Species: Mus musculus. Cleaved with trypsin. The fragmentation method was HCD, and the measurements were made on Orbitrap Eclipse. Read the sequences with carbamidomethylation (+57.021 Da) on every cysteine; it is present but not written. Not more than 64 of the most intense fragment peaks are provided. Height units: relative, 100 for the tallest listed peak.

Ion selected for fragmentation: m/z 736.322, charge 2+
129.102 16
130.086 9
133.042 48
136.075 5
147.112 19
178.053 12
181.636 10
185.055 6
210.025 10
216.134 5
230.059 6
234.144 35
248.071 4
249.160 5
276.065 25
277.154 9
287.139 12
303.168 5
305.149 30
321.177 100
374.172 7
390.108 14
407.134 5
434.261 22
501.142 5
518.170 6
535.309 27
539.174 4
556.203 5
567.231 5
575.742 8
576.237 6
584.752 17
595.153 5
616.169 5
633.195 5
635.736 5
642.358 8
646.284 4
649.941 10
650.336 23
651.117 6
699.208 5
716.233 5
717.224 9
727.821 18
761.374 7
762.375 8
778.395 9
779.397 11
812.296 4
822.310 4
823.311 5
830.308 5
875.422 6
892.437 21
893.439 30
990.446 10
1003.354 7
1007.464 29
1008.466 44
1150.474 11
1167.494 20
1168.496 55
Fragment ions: 147.112 y1 +K, 234.144 y2 +S, 321.177 y3 +S, 434.261 y4 +I, 535.309 y5 +T, 650.336 y6 +D, 778.395 y7 +Q, 892.437 y8 +N, 1007.464 y9 +D, 1167.494 y10 +C, 305.149 b2 +[Formyl]-YI, 822.310 b6, 129.102 y1-H2O, 130.086 y1-NH3, 216.134 y2-H2O, 303.168 y3-H2O, 761.374 y7-NH3, 990.446 y9-NH3, 1150.474 y10-NH3, 575.742 y10-NH3++, 287.139 b2-H2O, 277.154 a2, 248.071 CD-CO internal, 276.065 CD internal, 390.108 CDN internal, 518.170 CDNQ internal, 133.042 imm C(cam), 136.075 imm Y
Proposed peptide: [Formyl]-YICDNQDTISSK
Assignment confidence: 80%
Runners-up: something unlisted (20%)
Precursor neutral mass: 1470.629 Da